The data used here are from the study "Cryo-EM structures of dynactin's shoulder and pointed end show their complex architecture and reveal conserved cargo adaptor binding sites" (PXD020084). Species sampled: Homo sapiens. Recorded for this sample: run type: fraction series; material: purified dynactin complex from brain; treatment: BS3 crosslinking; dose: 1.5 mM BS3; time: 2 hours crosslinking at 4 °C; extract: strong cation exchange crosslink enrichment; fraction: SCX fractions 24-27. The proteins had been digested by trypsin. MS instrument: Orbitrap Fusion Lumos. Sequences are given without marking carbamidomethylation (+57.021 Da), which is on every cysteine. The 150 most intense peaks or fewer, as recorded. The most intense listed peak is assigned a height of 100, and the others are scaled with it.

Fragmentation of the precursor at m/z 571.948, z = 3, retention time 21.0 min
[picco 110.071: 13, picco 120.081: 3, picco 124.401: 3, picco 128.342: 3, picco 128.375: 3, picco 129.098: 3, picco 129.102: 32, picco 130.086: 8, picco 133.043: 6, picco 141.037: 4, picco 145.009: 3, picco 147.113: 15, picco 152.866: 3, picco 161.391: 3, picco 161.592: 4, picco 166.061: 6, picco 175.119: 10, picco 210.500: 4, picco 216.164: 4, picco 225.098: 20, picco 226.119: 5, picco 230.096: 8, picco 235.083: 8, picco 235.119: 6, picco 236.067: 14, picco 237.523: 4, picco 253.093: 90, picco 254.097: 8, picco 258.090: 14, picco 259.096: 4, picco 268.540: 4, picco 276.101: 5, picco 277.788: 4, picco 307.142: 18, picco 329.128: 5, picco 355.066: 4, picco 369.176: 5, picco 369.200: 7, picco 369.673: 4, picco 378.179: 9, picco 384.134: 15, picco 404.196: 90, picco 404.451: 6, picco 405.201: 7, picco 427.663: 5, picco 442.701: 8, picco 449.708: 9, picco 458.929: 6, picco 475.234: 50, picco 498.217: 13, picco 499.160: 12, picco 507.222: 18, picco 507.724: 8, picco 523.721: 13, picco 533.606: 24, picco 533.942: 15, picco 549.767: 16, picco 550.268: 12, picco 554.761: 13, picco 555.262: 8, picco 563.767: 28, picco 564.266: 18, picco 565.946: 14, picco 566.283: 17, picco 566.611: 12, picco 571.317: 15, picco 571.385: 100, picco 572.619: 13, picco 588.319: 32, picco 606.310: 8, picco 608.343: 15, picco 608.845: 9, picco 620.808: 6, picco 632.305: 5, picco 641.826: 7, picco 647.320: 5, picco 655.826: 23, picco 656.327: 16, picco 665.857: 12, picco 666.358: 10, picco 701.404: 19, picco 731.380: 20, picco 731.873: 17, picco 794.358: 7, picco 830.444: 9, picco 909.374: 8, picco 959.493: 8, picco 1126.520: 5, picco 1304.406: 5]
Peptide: DHMDKKEEIIAPCK
Conf.: near certain
Could also be: none close
Modifications: only the fixed ones; Monoisotopic mass: 1712.8226 Da; Bond coverage: 12 of 13; Source protein: Rho-associated protein kinase 2 (ROCK2, O75116); Location: 1303-1316; Taxon: Homo sapiens; Observed mass: 1712.822 Da; Residues the ladder does not order: none
Explained peaks: [(404.196, "y3"), (253.093, "b2"), (475.234, "y4"), (129.102, "y1-H2O"), (588.319, "y5"), (563.767, "b9++"), (533.606, "y13+++"), (655.826, "b11++"), (225.098, "a2"), (731.380, "y12++"), (701.404, "y6"), (564.266, "b9++ M+1"), (307.142, "y2"), (507.222, "b8++"), (566.283, "prec-H2O+++ M+1"), (656.327, "b11++ M+1"), (533.942, "y13+++ M+1"), (384.134, "b3"), (147.113, "y1"), (608.343, "y10++"), (565.946, "prec-H2O+++"), (258.090, "int(PC)"), (110.071, "imm. H"), (554.761, "b9-H2O++"), (498.217, "b8-H2O++"), (499.160, "b4"), (665.857, "y11++"), (666.358, "y11++ M+1"), (830.444, "y7"), (608.845, "y10++ M+1"), (378.179, "b6++"), (959.493, "y8"), (230.096, "int(PC-CO)"), (235.083, "b2-H2O"), (130.086, "y1-NH3"), (254.097, "b2 M+1"), (507.724, "b8++ M+1"), (555.262, "b9-H2O++ M+1"), (442.701, "b7++"), (405.201, "y3 M+1"), (133.043, "imm. C(cam)"), (1126.520, "b9"), (329.128, "int(APC)"), (369.176, "b6-H2O++"), (259.096, "int(PC) M+1")]